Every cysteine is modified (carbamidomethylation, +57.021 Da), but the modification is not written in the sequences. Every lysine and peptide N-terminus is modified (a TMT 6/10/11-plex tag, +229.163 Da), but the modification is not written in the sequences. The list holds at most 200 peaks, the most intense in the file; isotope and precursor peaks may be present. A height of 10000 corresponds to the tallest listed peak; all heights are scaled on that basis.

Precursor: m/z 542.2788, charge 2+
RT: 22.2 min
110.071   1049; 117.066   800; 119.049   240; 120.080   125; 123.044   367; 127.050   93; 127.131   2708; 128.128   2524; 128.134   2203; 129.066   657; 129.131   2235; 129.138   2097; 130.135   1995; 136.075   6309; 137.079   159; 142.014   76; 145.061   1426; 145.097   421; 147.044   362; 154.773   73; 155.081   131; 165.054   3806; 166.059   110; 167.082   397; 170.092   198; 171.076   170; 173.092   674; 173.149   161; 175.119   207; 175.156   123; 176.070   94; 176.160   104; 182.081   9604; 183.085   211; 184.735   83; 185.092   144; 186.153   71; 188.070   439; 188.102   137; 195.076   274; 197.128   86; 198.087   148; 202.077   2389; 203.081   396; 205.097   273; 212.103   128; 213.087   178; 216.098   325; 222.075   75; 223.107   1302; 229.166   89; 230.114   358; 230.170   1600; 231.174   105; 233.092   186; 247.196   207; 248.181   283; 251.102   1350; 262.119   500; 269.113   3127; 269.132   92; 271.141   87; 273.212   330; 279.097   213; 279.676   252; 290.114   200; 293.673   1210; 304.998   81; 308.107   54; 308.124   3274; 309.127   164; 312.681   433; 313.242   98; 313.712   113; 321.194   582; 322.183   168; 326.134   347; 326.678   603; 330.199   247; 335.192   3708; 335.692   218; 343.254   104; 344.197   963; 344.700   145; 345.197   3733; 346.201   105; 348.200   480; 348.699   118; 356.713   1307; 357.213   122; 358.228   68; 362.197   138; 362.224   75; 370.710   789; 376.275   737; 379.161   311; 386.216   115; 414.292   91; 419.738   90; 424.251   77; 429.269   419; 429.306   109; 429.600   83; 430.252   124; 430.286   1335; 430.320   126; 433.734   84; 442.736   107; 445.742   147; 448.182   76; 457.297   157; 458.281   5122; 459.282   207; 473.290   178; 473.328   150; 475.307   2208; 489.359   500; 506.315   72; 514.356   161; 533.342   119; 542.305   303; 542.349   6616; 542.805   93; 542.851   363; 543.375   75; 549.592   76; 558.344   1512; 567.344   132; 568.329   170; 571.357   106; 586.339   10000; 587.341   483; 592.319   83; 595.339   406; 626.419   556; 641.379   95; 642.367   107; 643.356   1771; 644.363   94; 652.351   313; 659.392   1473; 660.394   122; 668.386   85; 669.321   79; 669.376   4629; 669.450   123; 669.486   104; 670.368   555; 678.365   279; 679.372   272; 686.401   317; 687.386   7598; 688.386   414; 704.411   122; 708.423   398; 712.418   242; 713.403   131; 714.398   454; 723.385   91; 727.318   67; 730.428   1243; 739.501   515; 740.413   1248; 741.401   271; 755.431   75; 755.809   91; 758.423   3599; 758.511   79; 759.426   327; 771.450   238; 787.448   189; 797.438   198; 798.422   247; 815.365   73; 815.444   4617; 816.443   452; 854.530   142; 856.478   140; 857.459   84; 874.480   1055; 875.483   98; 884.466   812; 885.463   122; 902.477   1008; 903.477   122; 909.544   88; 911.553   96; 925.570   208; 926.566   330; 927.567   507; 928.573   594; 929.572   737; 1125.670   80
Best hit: DLQTAGSY
Chance of being right: 99%
Modified residues: only the fixed ones; Intensity explained: 65%; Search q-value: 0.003; Protein: DUF3078 domain-containing protein (EU348_18315, A0A411DRN0); Location: 187-194; Order not shown by the fragments: none
Annotation: b3 (586.339), y1 (182.081), b4 (687.386), imm(Y) (136.075), b2 (458.281), b4-H2O (669.376), b6 (815.444), b1 (345.197), b5 (758.423), y3-H2O (308.124), y2 (269.113), tag reporter (127.131), tag reporter (128.128), tag reporter (129.131), tag reporter (128.134), tag reporter (129.138), tag reporter (130.135), intact tag (230.170), a3 (558.344), a4 (659.392), internal GS (145.061), y2-H2O (251.102), a2 (430.286), b5-H2O (740.413), a5 (730.428), a7 (874.480), b7 (902.477), b7-H2O (884.466), internal GS-CO (117.066), internal TA (173.092), internal AG (129.066), b3 iso1 (587.341), b6 iso1 (816.443), internal TA-CO (145.097), b4 iso1 (688.386), internal QT (230.114), y3 (326.134), b5 iso1 (759.426), internal AGS (216.098), y4-H2O (379.161), b5-NH3 (741.401), b6-NH3 (798.422), y1 iso1 (183.085), b2 iso1 (459.282), b6-H2O (797.438), a6 (787.448), b3-H2O (568.329), y3-H2O iso1 (309.127), imm(Y) iso1 (137.079), internal AGS-H2O (198.087), internal TA-H2O (155.081), internal QT-H2O (212.103), b7-H2O iso1 (885.463), b7 iso1 (903.477), a4 iso1 (660.394), intact tag iso1 (231.174), b1 iso1 (346.201), a7 iso1 (875.483), internal GS-H2O (127.050)

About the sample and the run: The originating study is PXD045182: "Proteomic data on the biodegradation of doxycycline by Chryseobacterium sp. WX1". Source species: Chryseobacterium sp. P567. Recorded for this sample: strain: WX1; material: cells; time: 24 h; medium: doxycycline degradation medium. Proteolysis: trypsin. Fragment spectra were generated by HCD and measured on Orbitrap Exploris 480.